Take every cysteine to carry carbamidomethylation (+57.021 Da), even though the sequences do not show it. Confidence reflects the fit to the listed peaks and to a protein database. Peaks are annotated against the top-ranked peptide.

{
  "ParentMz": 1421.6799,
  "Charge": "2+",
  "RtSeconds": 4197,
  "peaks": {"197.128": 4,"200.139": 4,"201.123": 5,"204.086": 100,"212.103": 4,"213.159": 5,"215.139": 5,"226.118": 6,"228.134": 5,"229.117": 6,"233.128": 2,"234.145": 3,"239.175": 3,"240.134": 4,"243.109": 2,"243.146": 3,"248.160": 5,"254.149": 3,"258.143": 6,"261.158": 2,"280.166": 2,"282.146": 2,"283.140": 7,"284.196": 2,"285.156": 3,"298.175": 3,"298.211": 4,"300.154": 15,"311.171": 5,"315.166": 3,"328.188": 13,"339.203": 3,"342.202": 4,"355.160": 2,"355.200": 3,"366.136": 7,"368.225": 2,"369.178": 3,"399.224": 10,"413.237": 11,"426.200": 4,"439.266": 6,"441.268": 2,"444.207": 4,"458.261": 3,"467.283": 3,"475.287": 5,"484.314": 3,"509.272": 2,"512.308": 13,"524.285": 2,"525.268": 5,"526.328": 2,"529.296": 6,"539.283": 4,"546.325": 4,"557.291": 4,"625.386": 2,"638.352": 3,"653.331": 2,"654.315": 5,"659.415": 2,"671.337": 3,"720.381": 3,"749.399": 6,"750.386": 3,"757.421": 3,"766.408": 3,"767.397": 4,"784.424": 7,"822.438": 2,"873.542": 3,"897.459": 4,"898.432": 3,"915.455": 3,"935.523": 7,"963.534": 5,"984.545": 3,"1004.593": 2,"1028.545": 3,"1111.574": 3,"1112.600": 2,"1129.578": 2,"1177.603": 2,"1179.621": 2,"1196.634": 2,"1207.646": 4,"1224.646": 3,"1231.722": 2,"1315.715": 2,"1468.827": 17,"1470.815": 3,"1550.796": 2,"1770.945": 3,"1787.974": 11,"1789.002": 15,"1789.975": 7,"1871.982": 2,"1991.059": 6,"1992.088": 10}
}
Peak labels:
- 197.128: internal-LT-H2O
- 200.139: internal-LN-CO
- 204.086: HexNAc
- 215.139: internal-LT
- 228.134: internal-LN
- 240.134: b3-H2O
- 248.160: y2
- 258.143: b3
- 282.146: internal-GLE-H2O
- 285.156: internal-GLN
- 300.154: internal-GLE
- 366.136: HexHexNAc
- 369.178: b4-H2O
- 413.237: internal-LEGL
- 426.200: b5-H2O
- 444.207: b5
- 458.261: y4-NH3
- 475.287: y4
- 529.296: y5-NH3
- 539.283: b6-H2O
- 546.325: y5
- 557.291: b6
- 653.331: b7-H2O
- 654.315: b7-NH3
- 659.415: y6
- 671.337: b7
- 757.421: y14-NH3^2+
- 766.408: b8-H2O
- 767.397: b8-NH3
- 784.424: b8
- 873.542: y8
- 897.459: b9-H2O
- 898.432: b9-NH3
- 915.455: b9
- 1004.593: y9
- 1028.545: b10
- 1111.574: b11-H2O
- 1129.578: b11
- 1224.646: b12-H2O
- 1231.722: y11
- 1787.974: Y0
- 1991.059: Y1
Potential peptides:
1) SGLEGLNLMLTLAN[+1054.3700]ITK	0.90
Theoretical neutral mass: 2841.3563 Da; Mass error: -3.9 ppm; Backbone bonds with an ion: 11 of 16; Residues whose order the peaks leave open: S1-L3, E4-G5, N14-I15, T16-K17

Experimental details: Proteins were cut into peptides with trypsin. How were the ions fragmented? By HCD.